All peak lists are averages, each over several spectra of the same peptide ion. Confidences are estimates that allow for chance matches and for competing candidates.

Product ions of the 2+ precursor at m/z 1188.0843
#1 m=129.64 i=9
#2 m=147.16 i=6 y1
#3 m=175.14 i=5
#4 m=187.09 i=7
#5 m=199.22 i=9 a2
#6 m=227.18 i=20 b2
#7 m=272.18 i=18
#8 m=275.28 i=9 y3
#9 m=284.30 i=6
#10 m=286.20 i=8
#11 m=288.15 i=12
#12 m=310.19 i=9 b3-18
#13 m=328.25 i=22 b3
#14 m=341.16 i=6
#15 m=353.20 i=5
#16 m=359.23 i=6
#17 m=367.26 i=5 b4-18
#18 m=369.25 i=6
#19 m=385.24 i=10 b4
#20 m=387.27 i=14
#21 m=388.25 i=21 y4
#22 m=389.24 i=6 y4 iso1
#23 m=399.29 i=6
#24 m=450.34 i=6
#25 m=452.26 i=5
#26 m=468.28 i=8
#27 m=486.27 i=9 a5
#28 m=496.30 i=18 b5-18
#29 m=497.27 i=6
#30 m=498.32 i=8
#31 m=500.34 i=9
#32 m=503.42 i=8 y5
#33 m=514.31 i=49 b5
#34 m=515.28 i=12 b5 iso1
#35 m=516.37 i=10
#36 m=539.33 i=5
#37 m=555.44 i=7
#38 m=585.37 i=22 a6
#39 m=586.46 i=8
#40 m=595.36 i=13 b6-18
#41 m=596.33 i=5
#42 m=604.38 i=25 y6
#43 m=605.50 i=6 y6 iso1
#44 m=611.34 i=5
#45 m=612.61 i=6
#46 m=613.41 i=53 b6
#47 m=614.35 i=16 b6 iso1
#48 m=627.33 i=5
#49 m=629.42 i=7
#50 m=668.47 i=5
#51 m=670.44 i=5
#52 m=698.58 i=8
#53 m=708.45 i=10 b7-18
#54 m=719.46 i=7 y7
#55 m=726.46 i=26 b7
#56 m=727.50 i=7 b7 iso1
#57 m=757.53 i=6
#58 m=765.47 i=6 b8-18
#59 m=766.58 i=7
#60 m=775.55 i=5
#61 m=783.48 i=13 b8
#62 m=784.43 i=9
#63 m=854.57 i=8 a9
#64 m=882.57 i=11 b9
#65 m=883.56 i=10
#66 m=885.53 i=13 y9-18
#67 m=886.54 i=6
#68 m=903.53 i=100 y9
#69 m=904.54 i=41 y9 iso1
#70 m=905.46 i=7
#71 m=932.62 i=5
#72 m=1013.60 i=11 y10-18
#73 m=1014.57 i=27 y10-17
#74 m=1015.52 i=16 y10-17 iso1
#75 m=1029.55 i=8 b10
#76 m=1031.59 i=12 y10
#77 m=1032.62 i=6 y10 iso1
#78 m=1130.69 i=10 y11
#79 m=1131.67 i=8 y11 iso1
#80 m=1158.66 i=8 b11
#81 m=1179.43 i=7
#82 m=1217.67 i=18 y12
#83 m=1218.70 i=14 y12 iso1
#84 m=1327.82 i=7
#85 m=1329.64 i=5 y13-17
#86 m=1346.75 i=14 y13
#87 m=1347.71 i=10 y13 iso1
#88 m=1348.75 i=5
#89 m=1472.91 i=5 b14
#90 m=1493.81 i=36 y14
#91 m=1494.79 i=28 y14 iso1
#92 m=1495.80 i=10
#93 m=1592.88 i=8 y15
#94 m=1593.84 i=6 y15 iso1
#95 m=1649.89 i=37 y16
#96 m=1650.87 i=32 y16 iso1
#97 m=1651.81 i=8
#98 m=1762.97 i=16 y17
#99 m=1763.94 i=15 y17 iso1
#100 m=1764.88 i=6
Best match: PETGEVIGVFESVQPSDTDLGAK
Chance of being right: 0.99
Mods: none; Calculated mass: 2374.1540 Da; Bond coverage: 19 of 22; Order not fixed by the main ion series: P1-E2, P15-S16, G21-A22

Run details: Sample origin: Zea mays. Acquired with HCD fragmentation. Expect fragment mass errors of up to 0.5 m/z.